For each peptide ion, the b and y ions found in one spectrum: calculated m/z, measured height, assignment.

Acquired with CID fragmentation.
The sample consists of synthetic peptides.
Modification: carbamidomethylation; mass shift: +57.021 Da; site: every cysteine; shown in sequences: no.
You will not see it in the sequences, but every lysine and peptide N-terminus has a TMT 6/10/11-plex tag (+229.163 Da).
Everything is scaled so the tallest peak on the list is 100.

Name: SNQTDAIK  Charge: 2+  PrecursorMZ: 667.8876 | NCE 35
1) 560.3969	100 = y(3)
2) 775.3784	93 = b(5)
3) 376.2757	41 = y(1)
4) 776.4716	39 = y(5)
5) 959.4995	26 = b(7)
6) 846.4155	19 = b(6)
7) 559.3038	16 = b(3)
8) 1018.5731	14 = y(7)
9) 489.3598	12 = y(2)
10) 904.5301	10 = y(6)
11) 431.2452	8 = b(2)
12) 660.3514	8 = b(4)
13) 675.4238	6 = y(4)
14) 317.2022	5 = b(1)
15) 509.7902	1 = y(7) 2+

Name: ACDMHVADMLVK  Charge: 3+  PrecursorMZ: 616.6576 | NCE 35
1) 565.2520	100 = b(8) 2+
2) 687.3143	96 = b(10) 2+
3) 475.3441	86 = y(2)
4) 630.7723	83 = b(9) 2+
5) 376.2757	58 = y(1)
6) 422.6858	58 = b(5) 2+
7) 472.2200	51 = b(6) 2+
8) 588.4282	48 = y(3)
9) 736.8485	48 = b(11) 2+
10) 507.7386	43 = b(7) 2+
11) 576.2649	43 = b(3)
12) 905.5328	38 = y(6)
13) 719.4687	27 = y(4)
14) 834.4957	26 = y(5)
15) 707.3054	19 = b(4)
16) 636.8539	17 = y(9) 2+
17) 844.3643	10 = b(5)
18) 1004.6012	9 = y(7)
19) 571.3337	4 = y(8) 2+
20) 453.2700	3 = y(6) 2+
21) 502.8042	3 = y(7) 2+
22) 301.2073	1 = b(1)
23) 360.2380	1 = y(4) 2+
24) 694.3674	1 = y(10) 2+
25) 943.4327	1 = b(6)

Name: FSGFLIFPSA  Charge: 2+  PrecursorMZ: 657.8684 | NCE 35
1) 1041.5970	100 = b(7)
2) 894.5287	60 = b(6)
3) 421.2082	45 = y(4)
4) 274.1397	39 = y(3)
5) 521.2921	9 = b(3)
6) 781.4446	4 = b(5)
7) 534.2922	3 = y(5)

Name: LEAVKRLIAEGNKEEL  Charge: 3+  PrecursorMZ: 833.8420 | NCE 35
1) 747.4450	100 = y(4)
2) 791.5082	70 = b(10) 2+
3) 918.5094	40 = y(6)
4) 1014.6145	40 = y(14) 2+
5) 1079.1359	34 = y(15) 2+
6) 691.4684	28 = b(8) 2+
7) 726.9869	26 = b(9) 2+
8) 750.9328	26 = y(11) 2+
9) 1118.5891	21 = y(8)
10) 578.3843	19 = b(6) 2+
11) 642.4024	17 = b(4)
12) 820.0190	17 = b(11) 2+
13) 472.2969	15 = b(2)
14) 877.0405	15 = b(12) 2+
15) 543.3340	13 = b(3)
16) 634.9264	13 = b(7) 2+
17) 999.6603	13 = b(5)
18) 1047.5520	13 = y(7)
19) 343.2543	11 = b(1)
20) 1231.6731	11 = y(9)
21) 979.0959	9 = y(13) 2+
22) 1344.7572	9 = y(10)
23) 672.8823	6 = y(10) 2+
24) 861.4879	6 = y(5)
25) 929.5618	6 = y(12) 2+
26) 1155.7614	6 = b(6)
27) 500.3338	4 = b(5) 2+
28) 616.3402	4 = y(9) 2+
29) 1381.9296	4 = b(8)
30) 1582.0093	4 = b(10)
31) 459.7583	2 = y(6) 2+
32) 559.7982	2 = y(8) 2+
33) 1055.6694	2 = b(13) 2+
34) 1268.8455	2 = b(7)

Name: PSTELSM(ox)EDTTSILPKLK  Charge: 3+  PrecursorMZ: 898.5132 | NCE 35
1) 844.4614	100 = b(6)
2) 943.6705	90 = y(4)
3) 729.9866	50 = y(9) 2+
4) 472.3389	45 = y(4) 2+
5) 376.2757	40 = y(1)
6) 846.6177	40 = y(3)
7) 1056.7545	40 = y(5)
8) 1159.6320	35 = b(17) 2+
9) 528.8809	25 = y(5) 2+
10) 757.4293	25 = b(5)
11) 852.0214	25 = y(11) 2+
12) 644.3453	20 = b(4)
13) 1169.8386	20 = y(6)
14) 628.9390	15 = y(7) 2+
15) 679.4628	15 = y(8) 2+
16) 787.5001	15 = y(10) 2+
17) 1120.5393	15 = b(8)
18) 1235.5663	15 = b(9)
19) 1637.7777	15 = b(13)
20) 414.2550	10 = b(2)
21) 489.3598	10 = y(2)
22) 585.4229	10 = y(6) 2+
23) 925.5391	10 = y(12) 2+
24) 969.0551	10 = y(13) 2+
25) 991.4968	10 = b(7)
26) 1025.5972	10 = y(14) 2+
27) 1103.0898	10 = b(16) 2+
28) 1140.6423	10 = y(16) 2+
29) 1750.8618	10 = b(14)
30) 515.3027	5 = b(3)
31) 1090.1184	5 = y(15) 2+
32) 1184.1583	5 = y(17) 2+
33) 1256.8706	5 = y(7)
34) 1573.9929	5 = y(10)

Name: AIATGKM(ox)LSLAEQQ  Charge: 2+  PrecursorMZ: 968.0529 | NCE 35
1) 895.0183	100 = b(13) 2+
2) 830.9890	64 = b(12) 2+
3) 766.4677	41 = b(11) 2+
4) 674.4072	19 = b(9) 2+
5) 730.9492	16 = b(10) 2+
6) 485.3285	12 = b(3)
7) 414.2914	10 = b(2)
8) 1000.6555	10 = b(6)
9) 301.2073	8 = b(1)
10) 1260.7750	7 = b(8)
11) 630.8911	6 = b(8) 2+
12) 1349.7296	6 = y(10)
13) 586.3762	5 = b(4)
14) 1460.8911	5 = b(10)
15) 1521.8145	5 = y(12)
16) 1660.9708	5 = b(12)
17) 574.3491	4 = b(7) 2+
18) 643.3976	4 = b(5)
19) 675.3308	4 = y(6)
20) 817.9529	4 = y(13) 2+
21) 1347.8070	4 = b(9)
22) 1450.7773	4 = y(11)
23) 1531.9282	4 = b(11)
24) 475.2147	3 = y(4)
25) 725.8923	3 = y(11) 2+
26) 1147.6909	3 = b(7)
27) 1634.8984	3 = y(13)
28) 588.2988	2 = y(5)
29) 788.4149	2 = y(7)
30) 1292.7081	1 = y(9)

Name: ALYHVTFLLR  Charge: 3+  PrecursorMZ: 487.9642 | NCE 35
1) 357.7104	100 = b(4) 2+
2) 649.4032	91 = y(5)
3) 577.3547	63 = b(3)
4) 748.4716	34 = y(6)
5) 407.2447	26 = b(5) 2+
6) 548.3555	22 = y(4)
7) 457.7685	20 = b(6) 2+
8) 714.4136	17 = b(4)
9) 443.2689	11 = y(7) 2+
10) 401.2871	6 = y(3)
11) 414.2914	6 = b(2)
12) 531.3027	5 = b(7) 2+
13) 587.8447	5 = b(8) 2+
14) 175.1190	2 = y(1)
15) 288.2030	2 = y(2)
16) 374.7394	2 = y(6) 2+
17) 644.3868	2 = b(9) 2+
18) 201.1472	1 = y(3) 2+

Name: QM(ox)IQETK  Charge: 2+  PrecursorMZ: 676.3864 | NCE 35
1) 477.3234	100 = y(2)
2) 358.2288	85 = b(1)
3) 376.2757	77 = y(1)
4) 606.3660	62 = y(3)
5) 734.4246	62 = y(4)
6) 875.4494	62 = b(5)
7) 505.2642	38 = b(2)
8) 994.5441	38 = y(6)
9) 618.3483	31 = b(3)
10) 847.5087	31 = y(5)
11) 976.4971	23 = b(6)
12) 746.4068	15 = b(4)
13) 497.7757	8 = y(6) 2+

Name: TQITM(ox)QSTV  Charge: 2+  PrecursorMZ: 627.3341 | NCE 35
1) 572.3605	100 = b(3)
2) 682.3076	74 = y(6)
3) 948.5022	68 = b(6)
4) 1035.5342	68 = b(7)
5) 820.4436	58 = b(5)
6) 581.2599	42 = y(5)
7) 673.4082	42 = b(4)
8) 434.2245	26 = y(4)
9) 219.1339	21 = y(2)
10) 306.1660	16 = y(3)
11) 459.2765	16 = b(2)
12) 795.3917	11 = y(7)
13) 331.2179	5 = b(1)

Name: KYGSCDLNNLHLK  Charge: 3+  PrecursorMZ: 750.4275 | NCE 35
1) 585.3049	100 = b(6) 2+
2) 812.4319	93 = b(10) 2+
3) 626.4187	80 = y(3)
4) 755.8898	68 = b(9) 2+
5) 489.3598	66 = y(2)
6) 880.9614	61 = b(11) 2+
7) 698.8684	56 = b(8) 2+
8) 376.2757	47 = y(1)
9) 937.5034	31 = b(12) 2+
10) 540.8400	24 = y(7) 2+
11) 1169.6025	23 = b(6)
12) 739.5027	21 = y(4)
13) 1080.6727	15 = y(7)
14) 313.7130	14 = y(3) 2+
15) 641.8469	14 = b(7) 2+
16) 587.4281	11 = b(1)
17) 853.5457	11 = y(5)
18) 967.5886	10 = y(6)
19) 831.9272	7 = y(12) 2+
20) 427.2765	6 = y(5) 2+
21) 1623.8564	6 = b(10)
22) 375.7494	5 = b(2) 2+
23) 678.3688	5 = y(9) 2+
24) 721.8848	5 = y(10) 2+
25) 894.5449	4 = b(4)
26) 1282.6865	4 = b(7)
27) 1396.7295	4 = b(8)
28) 370.2550	3 = y(4) 2+
29) 404.2601	3 = b(3) 2+
30) 447.7761	3 = b(4) 2+
31) 527.7914	3 = b(5) 2+
32) 807.5129	3 = b(3)
33) 484.2979	2 = y(6) 2+
34) 598.3535	2 = y(8) 2+
35) 1054.5756	2 = b(5)
36) 1195.6996	2 = y(8)
37) 1510.7725	2 = b(9)
38) 294.2177	1 = b(1) 2+
39) 1355.7303	1 = y(9)